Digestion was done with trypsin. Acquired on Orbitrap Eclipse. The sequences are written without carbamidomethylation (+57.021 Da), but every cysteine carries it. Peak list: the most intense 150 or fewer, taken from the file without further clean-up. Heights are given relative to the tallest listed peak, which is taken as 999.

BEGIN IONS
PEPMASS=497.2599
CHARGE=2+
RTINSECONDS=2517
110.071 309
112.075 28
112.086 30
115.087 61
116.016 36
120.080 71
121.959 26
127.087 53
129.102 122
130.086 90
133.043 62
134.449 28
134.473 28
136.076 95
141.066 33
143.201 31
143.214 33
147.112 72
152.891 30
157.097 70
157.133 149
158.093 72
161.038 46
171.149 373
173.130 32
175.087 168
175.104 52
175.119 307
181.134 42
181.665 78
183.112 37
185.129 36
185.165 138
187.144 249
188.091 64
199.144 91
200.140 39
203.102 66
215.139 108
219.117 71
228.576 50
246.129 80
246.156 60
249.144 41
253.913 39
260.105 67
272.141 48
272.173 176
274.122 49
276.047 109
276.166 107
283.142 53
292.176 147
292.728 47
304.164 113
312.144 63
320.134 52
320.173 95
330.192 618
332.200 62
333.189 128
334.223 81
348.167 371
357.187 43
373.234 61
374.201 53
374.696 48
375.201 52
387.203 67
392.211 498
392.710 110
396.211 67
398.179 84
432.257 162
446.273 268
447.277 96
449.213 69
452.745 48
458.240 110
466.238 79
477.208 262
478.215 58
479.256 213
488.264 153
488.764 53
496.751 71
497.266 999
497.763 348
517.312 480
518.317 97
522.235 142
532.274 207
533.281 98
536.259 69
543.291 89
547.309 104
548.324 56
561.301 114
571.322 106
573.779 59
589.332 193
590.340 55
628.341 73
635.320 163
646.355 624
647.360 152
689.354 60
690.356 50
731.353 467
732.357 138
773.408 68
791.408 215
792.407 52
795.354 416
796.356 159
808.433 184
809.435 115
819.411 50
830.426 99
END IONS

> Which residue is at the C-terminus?
Arginine, i.e. R.

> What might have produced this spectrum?
[Gln->pyro-Glu]-QVHEALSAR
Match confidence: 0.99
Alternatives: none found

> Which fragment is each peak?
imm(H) at 110.071 | imm(R-NH3) at 112.086 | y1-NH3 at 158.093 | y1 at 175.119 | a2 at 183.112 | y2 at 246.156 | a3 at 320.173 | y3 at 333.189 | b3 at 348.167 | y7 2+ at 392.211 | y7 2+ isotope at 392.710 | y4 at 446.273 | y4 isotope at 447.277 | a4 at 449.213 | b4 at 477.208 | b4 isotope at 478.215 | y5 at 517.312 | y5 isotope at 518.317 | y6-H2O at 628.341 | y6 at 646.355 | y6 isotope at 647.360 | a8 at 791.408 | a8 isotope at 792.407 | b8 at 819.411
Looks chimeric with: VVCLM[Oxidation]AER [z=2] - b2 at 199.144 | y2 at 304.164 | y3 at 375.201 | y4 at 522.235 | y5 at 635.320 | y6 at 795.354